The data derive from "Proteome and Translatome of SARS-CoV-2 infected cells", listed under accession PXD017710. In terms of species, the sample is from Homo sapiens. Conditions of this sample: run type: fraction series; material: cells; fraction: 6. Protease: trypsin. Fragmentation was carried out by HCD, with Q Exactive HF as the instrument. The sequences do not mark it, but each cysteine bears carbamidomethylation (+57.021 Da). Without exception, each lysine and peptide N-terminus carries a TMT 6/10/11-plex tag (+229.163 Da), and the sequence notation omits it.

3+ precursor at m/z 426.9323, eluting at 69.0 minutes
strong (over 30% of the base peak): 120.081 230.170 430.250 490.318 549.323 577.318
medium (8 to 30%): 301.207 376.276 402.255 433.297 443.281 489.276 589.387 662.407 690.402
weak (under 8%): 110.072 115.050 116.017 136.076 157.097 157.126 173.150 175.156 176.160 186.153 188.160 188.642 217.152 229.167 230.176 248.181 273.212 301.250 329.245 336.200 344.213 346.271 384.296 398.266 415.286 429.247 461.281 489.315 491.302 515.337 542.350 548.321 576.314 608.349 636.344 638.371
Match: AEFIVGGK
Posterior probability: 0.99
PTMs: only the fixed ones
Molecular formula: C54[13C]8H101N11[15N]2O15
Calculated mass: 1277.7749 Da
Mass error: +0.1 ppm
Intensity explained: 84%
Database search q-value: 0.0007
Taxon: Homo sapiens
Observed mass: 1277.775 Da
Residues whose order the peaks leave open: none
Identified fragments: 115.05 int GG, 120.08 imm F, 157.10 int VG, 188.64 y1^2, 217.15 y2^2, 230.17 whole tag, 273.21 a1, 301.21 b1, 376.28 y1, 402.26 a2, 415.29 y2-18, 430.25 b2, 433.30 y2, 490.32 y3, 549.32 a3, 577.32 b3, 589.39 y4, 662.41 a4, 690.40 b4